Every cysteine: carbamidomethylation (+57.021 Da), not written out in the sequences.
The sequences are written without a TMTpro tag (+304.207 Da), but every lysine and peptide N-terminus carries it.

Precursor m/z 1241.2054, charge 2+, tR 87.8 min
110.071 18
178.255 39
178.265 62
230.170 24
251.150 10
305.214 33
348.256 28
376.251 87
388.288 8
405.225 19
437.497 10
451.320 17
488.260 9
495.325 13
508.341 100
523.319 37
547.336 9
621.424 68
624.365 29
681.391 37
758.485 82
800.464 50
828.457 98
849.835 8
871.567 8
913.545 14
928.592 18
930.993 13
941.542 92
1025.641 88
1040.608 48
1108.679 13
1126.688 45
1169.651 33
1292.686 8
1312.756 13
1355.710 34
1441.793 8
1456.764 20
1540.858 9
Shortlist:
- AFTGFIVEADTPGIHIGK, almost certain
Explained intensity: 87%
Bonds covered: 16 of 17
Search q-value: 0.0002
Protein: Medium-chain specific acyl-CoA dehydrogenase, mitochondrial (Acadm, P45952)
Position in protein: 218-235
Taxon: Mus musculus
Measured neutral mass: 2480.396 Da
Residues whose order the peaks leave open: A9-D10
Peak annotations:
110.071 18 H immonium
178.255 39 ?
178.265 62 ?
230.170 24 ?
251.150 10 int. IH
305.214 33 tag ion
348.256 28 a1
376.251 87 b1
388.288 8 ?
405.225 19 int. PGIH
437.497 10 ?
451.320 17 y1
488.260 9 ?
495.325 13 a2
508.341 100 y2
523.319 37 b2
547.336 9 ?
621.424 68 y3
624.365 29 b3
681.391 37 b4
758.485 82 y4
800.464 50 a5
828.457 98 b5
849.835 8 ?
871.567 8 y5
913.545 14 a6
928.592 18 y6
930.993 13 b15^2
941.542 92 b6
1025.641 88 y7
1040.608 48 b7
1108.679 13 y8-18
1126.688 45 y8
1169.651 33 b8
1292.686 8 ?
1312.756 13 y10
1355.710 34 b10
1441.793 8 y11
1456.764 20 b11
1540.858 9 y12

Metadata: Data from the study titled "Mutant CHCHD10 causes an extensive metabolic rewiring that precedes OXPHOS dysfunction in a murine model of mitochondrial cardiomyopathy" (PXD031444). Species: Mus musculus. Experimental condition: material: heart. Enzyme used for proteolysis: trypsin. Recorded with HCD fragmentation (instrument: Orbitrap Fusion Lumos).